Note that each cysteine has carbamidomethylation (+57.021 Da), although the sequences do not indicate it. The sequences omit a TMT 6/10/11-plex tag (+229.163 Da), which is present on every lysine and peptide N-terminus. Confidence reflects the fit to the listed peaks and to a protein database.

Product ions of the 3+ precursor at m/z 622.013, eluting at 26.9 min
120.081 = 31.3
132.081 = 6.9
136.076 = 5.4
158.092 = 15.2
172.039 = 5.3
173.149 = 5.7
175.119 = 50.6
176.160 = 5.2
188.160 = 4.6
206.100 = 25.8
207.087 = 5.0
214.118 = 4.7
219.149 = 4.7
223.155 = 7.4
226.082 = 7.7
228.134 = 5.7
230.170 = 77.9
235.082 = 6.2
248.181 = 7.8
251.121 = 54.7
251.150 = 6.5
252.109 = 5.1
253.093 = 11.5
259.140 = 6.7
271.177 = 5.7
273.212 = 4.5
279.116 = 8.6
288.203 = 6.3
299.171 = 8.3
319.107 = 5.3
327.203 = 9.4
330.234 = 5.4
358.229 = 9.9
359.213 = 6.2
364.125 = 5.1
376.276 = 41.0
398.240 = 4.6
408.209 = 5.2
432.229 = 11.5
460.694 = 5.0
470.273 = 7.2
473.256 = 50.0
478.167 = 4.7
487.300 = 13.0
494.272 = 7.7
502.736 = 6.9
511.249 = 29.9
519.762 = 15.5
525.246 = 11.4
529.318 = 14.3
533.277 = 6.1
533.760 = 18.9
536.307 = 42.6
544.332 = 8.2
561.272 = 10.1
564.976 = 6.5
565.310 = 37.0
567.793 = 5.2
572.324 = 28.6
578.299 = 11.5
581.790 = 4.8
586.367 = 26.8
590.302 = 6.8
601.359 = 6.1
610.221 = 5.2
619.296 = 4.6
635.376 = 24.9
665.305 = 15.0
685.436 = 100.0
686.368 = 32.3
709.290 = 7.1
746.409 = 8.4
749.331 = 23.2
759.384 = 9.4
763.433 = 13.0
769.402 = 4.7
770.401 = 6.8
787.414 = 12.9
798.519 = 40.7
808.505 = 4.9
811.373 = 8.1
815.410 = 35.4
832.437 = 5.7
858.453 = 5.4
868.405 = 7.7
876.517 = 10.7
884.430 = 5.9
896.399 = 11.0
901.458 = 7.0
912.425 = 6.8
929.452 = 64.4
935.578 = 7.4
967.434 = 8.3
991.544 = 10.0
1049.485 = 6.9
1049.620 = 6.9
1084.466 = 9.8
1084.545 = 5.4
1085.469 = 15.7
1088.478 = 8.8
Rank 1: QDVNENHIVVQALR [very strong, 99%]
Elemental formula: C77[13C]4H135N24[15N]O25
Intensity explained: 48%
Observed mass: 1863.017 Da
Residues the ladder does not order: Q11-A12
Fragment annotation: 175.119 [y1], 288.203 [y2], 487.300 [y4], 586.367 [y5], 685.436 [y6], 798.519 [y7], 935.578 [y8], 1049.620 [y9], 358.229 [b1], 473.256 [b2], 572.324 [b3], 686.368 [b4], 815.410 [b5], 929.452 [b6], 533.760 [b7++], 590.302 [b8++], 158.092 [y1-NH3], 271.177 [y2-NH3], 470.273 [y4-NH3], 912.425 [b6-NH3], 1049.485 [b7-NH3], 525.246 [b7-NH3++], 581.790 [b8-NH3++], 330.234 [a1], 544.332 [a3], 787.414 [a5], 901.458 [a6], 299.171 [internal VQA], 327.203 [internal VVQ], 398.240 [internal VVQA], 230.170 [cleaved tag]

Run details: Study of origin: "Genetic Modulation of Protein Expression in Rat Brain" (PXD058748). The sample derives from Rattus norvegicus. Sample conditions: material: whole brain. The enzyme used for digestion was trypsin. Fragmentation: HCD; instrument: Orbitrap Fusion.